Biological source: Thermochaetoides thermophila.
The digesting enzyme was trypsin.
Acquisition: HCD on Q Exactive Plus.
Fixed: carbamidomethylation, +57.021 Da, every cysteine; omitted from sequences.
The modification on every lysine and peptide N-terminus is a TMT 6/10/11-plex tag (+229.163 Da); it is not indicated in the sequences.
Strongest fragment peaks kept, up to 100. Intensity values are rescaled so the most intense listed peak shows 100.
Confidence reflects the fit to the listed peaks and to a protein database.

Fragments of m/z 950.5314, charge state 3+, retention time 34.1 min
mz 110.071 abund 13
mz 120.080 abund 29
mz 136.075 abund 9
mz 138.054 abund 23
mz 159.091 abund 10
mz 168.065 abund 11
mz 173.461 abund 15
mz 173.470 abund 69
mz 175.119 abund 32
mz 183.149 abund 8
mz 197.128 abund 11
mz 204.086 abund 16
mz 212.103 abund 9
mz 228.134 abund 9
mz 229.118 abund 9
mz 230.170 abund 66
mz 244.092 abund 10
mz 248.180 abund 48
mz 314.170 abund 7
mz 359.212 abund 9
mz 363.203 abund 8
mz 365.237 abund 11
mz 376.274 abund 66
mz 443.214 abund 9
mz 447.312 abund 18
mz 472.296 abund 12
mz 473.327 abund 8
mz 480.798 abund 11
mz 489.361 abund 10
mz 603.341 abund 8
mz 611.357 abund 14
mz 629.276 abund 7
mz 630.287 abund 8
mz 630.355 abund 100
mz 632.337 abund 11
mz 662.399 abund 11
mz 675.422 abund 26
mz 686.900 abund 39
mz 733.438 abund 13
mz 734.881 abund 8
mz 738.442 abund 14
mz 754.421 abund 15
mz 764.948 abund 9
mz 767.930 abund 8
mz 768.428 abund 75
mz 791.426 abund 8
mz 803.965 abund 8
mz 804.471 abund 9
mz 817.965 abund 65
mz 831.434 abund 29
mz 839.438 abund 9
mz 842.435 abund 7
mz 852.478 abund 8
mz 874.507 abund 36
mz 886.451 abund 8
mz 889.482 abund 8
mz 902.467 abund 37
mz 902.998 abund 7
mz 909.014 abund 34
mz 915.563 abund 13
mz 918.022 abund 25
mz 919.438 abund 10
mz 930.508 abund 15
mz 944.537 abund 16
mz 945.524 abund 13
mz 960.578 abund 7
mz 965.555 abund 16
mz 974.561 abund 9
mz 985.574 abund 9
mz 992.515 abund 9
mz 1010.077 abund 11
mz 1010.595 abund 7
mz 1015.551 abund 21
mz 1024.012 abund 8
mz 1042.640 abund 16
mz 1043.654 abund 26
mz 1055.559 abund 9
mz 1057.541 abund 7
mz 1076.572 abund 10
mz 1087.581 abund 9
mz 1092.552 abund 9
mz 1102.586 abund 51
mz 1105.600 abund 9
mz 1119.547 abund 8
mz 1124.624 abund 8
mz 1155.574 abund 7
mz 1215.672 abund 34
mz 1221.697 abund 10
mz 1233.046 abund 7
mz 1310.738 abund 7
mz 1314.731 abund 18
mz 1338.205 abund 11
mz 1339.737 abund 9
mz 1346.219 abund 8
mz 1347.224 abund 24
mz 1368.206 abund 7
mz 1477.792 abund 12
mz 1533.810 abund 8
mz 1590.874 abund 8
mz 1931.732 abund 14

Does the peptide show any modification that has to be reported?
Negative.

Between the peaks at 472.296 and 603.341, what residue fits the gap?
Gap 131.045: methionine (M), residue mass 131.040.

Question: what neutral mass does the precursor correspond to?
2848.572 Da, which is the difference m/z − 1.00728 multiplied by 3.

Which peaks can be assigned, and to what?
175.119: y(1)+; 632.337: y(6)+; 831.434: y(8)+; 902.467: y(9)+; 1015.551: y(10)+; 1102.586: y(11)+; 1215.672: y(12)+; 1314.731: y(13)+; 1477.792: y(14)+; 1590.874: y(15)+; 359.212: b(1)+; 472.296: b(2)+; 603.341: b(3)+; 960.578: b(4)+; 480.798: b(4)++; 630.355: b(7)++; 686.900: b(8)++; 768.428: b(9)++; 817.965: b(10)++; 874.507: b(11)++; 918.022: b(12)++; 974.561: b(13)++; 1010.077: b(14)++; 909.014: b(12)-H2O++; 965.555: b(13)-H2O++; 944.537: precursor-H2O+++; 229.118: int DI; 136.075: imm Y; 230.170: tag ion

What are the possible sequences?
ELMKPSDIYVLSLAAQAASLDR [99%]

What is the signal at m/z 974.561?
The signal at m/z 974.561 is annotated b(13)++: the first 13 residues (ELMKPSDIYVLSL), charge 2+.